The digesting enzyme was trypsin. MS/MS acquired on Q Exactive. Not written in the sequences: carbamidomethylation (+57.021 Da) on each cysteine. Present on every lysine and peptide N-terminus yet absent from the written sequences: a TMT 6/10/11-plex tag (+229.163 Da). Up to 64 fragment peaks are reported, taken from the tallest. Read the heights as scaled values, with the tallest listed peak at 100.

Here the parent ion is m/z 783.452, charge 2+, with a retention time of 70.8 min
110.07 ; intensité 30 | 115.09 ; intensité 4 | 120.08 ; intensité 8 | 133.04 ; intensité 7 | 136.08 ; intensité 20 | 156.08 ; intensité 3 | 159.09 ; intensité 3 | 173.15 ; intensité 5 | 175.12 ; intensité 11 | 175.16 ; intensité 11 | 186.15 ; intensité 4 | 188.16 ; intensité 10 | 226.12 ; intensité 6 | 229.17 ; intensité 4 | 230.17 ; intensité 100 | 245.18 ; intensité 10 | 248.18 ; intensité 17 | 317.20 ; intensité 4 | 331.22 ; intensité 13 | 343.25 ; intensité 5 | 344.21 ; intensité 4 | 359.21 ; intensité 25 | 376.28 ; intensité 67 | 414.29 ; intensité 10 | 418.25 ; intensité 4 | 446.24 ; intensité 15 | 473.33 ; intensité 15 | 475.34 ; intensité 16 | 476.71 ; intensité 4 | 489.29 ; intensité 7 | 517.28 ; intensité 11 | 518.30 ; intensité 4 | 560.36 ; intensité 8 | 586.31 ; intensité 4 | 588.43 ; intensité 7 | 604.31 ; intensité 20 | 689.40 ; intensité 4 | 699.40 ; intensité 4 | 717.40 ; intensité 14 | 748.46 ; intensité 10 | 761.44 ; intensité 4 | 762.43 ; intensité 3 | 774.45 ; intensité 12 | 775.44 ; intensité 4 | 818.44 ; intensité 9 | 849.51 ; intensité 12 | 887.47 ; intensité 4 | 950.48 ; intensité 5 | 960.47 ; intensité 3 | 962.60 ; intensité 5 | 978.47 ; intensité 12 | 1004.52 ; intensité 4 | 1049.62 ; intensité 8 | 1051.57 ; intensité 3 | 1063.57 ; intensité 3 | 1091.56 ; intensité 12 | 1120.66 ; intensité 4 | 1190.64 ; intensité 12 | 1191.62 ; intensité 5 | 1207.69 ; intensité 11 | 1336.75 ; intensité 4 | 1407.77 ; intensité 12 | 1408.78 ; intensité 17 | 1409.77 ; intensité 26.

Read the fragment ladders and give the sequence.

In neutral form, the 2+ precursor at m/z 783.452 has a mass of 1564.889 Da.

y ladder, read from the C-terminal end, beginning with water plus a proton (19.018):
y1 376.28: +357.26 = K(+229.16)
y2 475.34: +99.06 = V
y3 588.43: +113.09 = L/I
y4 748.46: +160.03 = C(+57.02)
y5 849.51: +101.05 = T
y6 962.60: +113.09 = L/I
y7 1049.62: +87.02 = S
y8 1120.66: +71.04 = A
y9 1207.69: +87.03 = S
Taking the last y ion from MH+ leaves 358.21 = E with the terminal +229.16

b ions in order from the N-terminus, measured from a proton (1.007):
b1 359.21: +358.20 = E with the terminal +229.16
b2 446.24: +87.03 = S
b3 517.28: +71.04 = A
b4 604.31: +87.03 = S
b5 717.40: +113.09 = L/I
b6 818.44: +101.04 = T
b7 978.47: +160.03 = C(+57.02)
b8 1091.56: +113.09 = L/I
b9 1190.64: +99.08 = V
Remainder from the last b ion to MH+ minus water: 357.25 = K(+229.16)

The matched peptide reads ESASLTCLVK and has a calculated mass of 1564.890 Da. These steps cannot tell L from I.

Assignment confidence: 0.99
What each peak is: y1 (376.28) | y2 (475.34) | y3 (588.43) | y4 (748.46) | y5 (849.51) | y6 (962.60) | y7 (1049.62) | y8 (1120.66) | y9 (1207.69) | b1 (359.21) | b2 (446.24) | b3 (517.28) | b4 (604.31) | b5 (717.40) | b6 (818.44) | b7 (978.47) | b8 (1091.56) | b9 (1190.64) | b4-H2O (586.31) | b7-H2O (960.47) | a1 (331.22) | a2 (418.25) | a3 (489.29) | a5 (689.40) | a7 (950.48) | p-H2O²⁺ (774.45) | imm(C(cam)) (133.04) | tag ion (230.17)